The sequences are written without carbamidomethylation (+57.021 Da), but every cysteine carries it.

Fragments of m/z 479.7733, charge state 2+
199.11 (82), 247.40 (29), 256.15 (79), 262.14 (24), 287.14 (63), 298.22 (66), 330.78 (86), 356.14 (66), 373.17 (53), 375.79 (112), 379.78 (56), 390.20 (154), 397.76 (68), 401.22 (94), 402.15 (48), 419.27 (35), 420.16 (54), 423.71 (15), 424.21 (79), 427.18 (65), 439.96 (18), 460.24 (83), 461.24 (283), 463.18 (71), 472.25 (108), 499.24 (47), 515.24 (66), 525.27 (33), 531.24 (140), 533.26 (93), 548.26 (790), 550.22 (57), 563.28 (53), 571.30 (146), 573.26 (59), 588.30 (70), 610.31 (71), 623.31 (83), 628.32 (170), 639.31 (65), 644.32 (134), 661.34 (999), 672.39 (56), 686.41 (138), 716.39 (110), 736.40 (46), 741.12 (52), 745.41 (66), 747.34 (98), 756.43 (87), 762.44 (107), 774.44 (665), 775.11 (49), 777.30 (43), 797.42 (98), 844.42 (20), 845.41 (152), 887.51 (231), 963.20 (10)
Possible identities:
  ALLISAQDK (confidence 0.90)
Share of listed intensity explained: 53%; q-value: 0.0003
Peak annotations: 262.14 (y2), 287.14 (internal SAQ), 298.22 (b3), 373.17 (y3-NH3), 390.20 (y3), 461.24 (y4), 531.24 (y5-NH3), 548.26 (y5), 644.32 (y6-NH3), 661.34 (y6), 756.43 (y7-H2O), 774.44 (y7), 887.51 (y8)

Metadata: Digestion enzyme: trypsin. These spectra were measured on timsTOF Pro.